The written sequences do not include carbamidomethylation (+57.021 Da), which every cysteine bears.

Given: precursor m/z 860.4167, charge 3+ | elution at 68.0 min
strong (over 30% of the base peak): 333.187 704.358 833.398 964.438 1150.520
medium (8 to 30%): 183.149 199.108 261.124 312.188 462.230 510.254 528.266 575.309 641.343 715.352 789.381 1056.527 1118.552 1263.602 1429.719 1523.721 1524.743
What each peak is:
333.187	y3
462.230	y4
575.309	y5
704.358	y6
833.398	y7
964.438	y8
1150.520	y9
1263.602	y10
1523.721	y12
199.108	b2
312.188	b3
528.266	b5
641.343	b6
1056.527	b10
1429.719	b13
510.254	b5-H2O
261.124	int PY
Ranked matches:
1. TPLSELGKDDPYLWMEEIEGTR | 0.99
Modifications: none
Molecular formula: C114H175N27O39S
Mass error: +0.8 ppm
Matched intensity: 91%
Cleavages seen: 13 of 21
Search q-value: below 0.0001
From protein: Serine protease, peptidase family S9A (CCNA_03802, A0A0H3CD87)
Neutral mass: 2578.228 Da
Order taken from the database: T1-P2, S4-E5, G7-D10, P11-Y12, G20-R22

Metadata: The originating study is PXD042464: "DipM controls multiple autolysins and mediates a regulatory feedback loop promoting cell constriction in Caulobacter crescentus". The origin of the sample is Caulobacter vibrioides. Conditions of this sample: strain: NA1000 derivative; material: cells; extract: anti-FLAG co-immunoprecipitation after formaldehyde crosslinking. The proteins were cleaved with trypsin. Acquisition details: instrument Q Exactive Plus, fragmentation HCD.